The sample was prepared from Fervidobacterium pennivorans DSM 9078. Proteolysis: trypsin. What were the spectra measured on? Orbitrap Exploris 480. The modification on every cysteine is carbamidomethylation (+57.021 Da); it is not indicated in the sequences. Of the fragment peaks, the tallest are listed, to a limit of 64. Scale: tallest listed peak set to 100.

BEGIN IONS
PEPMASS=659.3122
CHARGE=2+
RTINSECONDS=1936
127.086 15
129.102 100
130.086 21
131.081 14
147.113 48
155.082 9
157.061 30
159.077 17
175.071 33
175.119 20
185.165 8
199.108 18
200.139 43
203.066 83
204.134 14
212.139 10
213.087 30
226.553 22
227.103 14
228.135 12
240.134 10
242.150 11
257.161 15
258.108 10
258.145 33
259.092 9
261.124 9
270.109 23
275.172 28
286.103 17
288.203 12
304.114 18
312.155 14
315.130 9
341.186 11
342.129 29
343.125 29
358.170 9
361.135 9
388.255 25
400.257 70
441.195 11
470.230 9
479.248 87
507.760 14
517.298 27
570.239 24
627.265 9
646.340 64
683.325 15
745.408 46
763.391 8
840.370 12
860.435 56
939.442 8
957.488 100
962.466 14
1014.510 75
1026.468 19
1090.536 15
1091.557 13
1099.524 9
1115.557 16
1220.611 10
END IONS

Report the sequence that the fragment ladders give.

The precursor ion (m/z 659.3122, charge 2+) has a neutral mass of 1316.610 Da.

The y series is read from the C-terminus and starts from water plus a proton (19.018):
y1 147.113: +128.095 = K
y2 275.172: +128.059 = Q
y3 388.255: +113.083 = L/I
y4 517.298: +129.043 = E
y5 646.340: +129.042 = E
y6 745.408: +99.068 = V
y7 860.435: +115.027 = D
y8 957.488: +97.053 = P
y9 1014.510: +57.022 = G
y10 1115.557: +101.047 = T
MH+ exceeds the last y ion by 202.06, corresponding to a gap consistent with A + M, or D + S

Reading from the N-terminal end, the b series starts at a proton (1.007):
b2 203.066: +202.059 = a gap consistent with A + M, or D + S
b3 304.114: +101.048 = T
b4 361.135: +57.021 = G

So far the sequence reads [202.059]TGPDVEELQK, with masses in place of the unread parts. Leu and Ile weigh the same, so both are written L.

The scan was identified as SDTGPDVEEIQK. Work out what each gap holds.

SD weighs 202.059, for the gap of 202.059.
Peptide mass: 1316.610 Da (calculated).

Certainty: confident
Marked peaks: 127.086 (GP-CO internal), 129.102 (y1-H2O), 130.086 (y1-NH3), 131.081 (TG-CO internal), 147.113 (y1), 155.082 (GP internal), 159.077 (TG internal), 175.071 (a2), 203.066 (b2), 213.087 (PD internal), 242.150 (IQ internal), 257.161 (y2-H2O), 258.145 (y2-NH3), 259.092 (EE internal), 270.109 (GPD internal), 275.172 (y2), 286.103 (b3-H2O), 304.114 (b3), 312.155 (PDV internal), 343.125 (b4-H2O), 361.135 (b4), 388.255 (y3), 441.195 (PDVE internal), 479.248 (y8++), 507.760 (y9++), 517.298 (y4), 570.239 (PDVEE internal), 646.340 (y5), 683.325 (PDVEEI internal), 745.408 (y6), 860.435 (y7), 957.488 (y8), 1014.510 (y9), 1115.557 (y10)